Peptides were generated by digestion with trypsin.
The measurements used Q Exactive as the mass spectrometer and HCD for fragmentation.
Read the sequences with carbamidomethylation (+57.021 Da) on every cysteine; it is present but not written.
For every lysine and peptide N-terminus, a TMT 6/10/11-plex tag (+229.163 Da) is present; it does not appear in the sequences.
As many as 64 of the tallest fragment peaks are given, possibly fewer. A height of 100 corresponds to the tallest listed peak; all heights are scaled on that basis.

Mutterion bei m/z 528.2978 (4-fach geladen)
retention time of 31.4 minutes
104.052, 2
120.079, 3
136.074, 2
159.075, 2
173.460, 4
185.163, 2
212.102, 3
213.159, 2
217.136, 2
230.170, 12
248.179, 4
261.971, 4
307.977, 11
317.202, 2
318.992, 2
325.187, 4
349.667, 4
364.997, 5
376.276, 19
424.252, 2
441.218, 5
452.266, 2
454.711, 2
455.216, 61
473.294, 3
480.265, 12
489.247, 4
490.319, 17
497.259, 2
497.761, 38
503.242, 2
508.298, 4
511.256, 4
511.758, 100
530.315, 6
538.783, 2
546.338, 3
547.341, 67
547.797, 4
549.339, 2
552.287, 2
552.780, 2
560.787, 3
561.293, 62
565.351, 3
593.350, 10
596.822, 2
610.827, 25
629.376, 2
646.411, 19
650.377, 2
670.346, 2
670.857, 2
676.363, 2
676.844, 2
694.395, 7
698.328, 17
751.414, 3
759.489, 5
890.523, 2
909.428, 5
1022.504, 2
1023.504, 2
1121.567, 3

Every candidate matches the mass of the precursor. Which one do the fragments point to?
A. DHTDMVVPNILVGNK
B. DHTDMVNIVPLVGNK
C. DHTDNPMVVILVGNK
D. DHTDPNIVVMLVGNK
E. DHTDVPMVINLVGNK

Choose D, DHTDPNIVVMLVGNK.

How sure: 99%
Annotated peaks: imm. M at 104.052 | IV-CO internal at 185.163 | PN internal at 212.102 | IV internal at 213.159 | intact tag at 230.170 | a1 at 317.202 | PNI internal at 325.187 | b4 2+ at 349.667 | y1 at 376.276 | PNIV internal at 424.252 | b6 2+ at 455.216 | y2-NH3 at 473.294 | y2 at 490.319 | b7-NH3 2+ at 503.242 | b7 2+ at 511.758 | y3-NH3 at 530.315 | y3 at 547.341 | b8-H2O 2+ at 552.287 | b8-NH3 2+ at 552.780 | b8 2+ at 561.293 | b9 2+ at 610.827 | y4-NH3 at 629.376 | y4 at 646.411 | b4 at 698.328 | y5 at 759.489 | y6 at 890.523 | b6 at 909.428 | b7 at 1022.504 | b7 iso1 at 1023.504 | b8 at 1121.567